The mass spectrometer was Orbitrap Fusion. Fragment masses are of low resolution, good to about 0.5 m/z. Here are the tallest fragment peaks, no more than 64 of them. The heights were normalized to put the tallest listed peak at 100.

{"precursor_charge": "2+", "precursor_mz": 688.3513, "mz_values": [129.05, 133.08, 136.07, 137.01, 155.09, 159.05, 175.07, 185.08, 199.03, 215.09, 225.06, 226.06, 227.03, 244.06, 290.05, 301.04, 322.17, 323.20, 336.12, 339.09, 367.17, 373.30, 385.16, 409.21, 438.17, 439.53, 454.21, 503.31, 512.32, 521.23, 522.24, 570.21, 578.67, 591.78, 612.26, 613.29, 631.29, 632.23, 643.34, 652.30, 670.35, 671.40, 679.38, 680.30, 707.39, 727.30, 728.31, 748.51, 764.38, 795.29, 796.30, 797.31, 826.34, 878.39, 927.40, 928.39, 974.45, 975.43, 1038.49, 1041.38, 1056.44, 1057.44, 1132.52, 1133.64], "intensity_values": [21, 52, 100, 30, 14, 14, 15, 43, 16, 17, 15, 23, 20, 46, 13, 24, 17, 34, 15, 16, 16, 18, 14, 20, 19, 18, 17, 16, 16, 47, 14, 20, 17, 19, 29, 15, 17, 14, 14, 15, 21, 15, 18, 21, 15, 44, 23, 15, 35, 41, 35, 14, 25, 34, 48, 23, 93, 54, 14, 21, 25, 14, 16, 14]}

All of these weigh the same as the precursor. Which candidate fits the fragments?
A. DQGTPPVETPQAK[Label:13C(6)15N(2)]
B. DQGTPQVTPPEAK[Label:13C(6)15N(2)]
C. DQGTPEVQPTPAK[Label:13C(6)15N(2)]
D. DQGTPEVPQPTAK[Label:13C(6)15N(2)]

Final answer: C, DQGTPEVQPTPAK[Label:13C(6)15N(2)]. Matching b and y ions: 8 for A, 8 for B, 12 for C and 10 for D.

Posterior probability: 99%
Fragment assignments:
974.45,y9
975.43,y9+i
521.23,y5
244.06,b2
727.30,b7
323.20,y3
301.04,b3
728.31,b7+i
226.06,y2 or b2-H2O
679.38,parent-H2O(2+)
631.29,y6-H2O or y12(2+)
1132.52,y11
748.51,y7
385.16,b4-NH3
155.09,y1
1133.64,y11+i
522.24,y5+i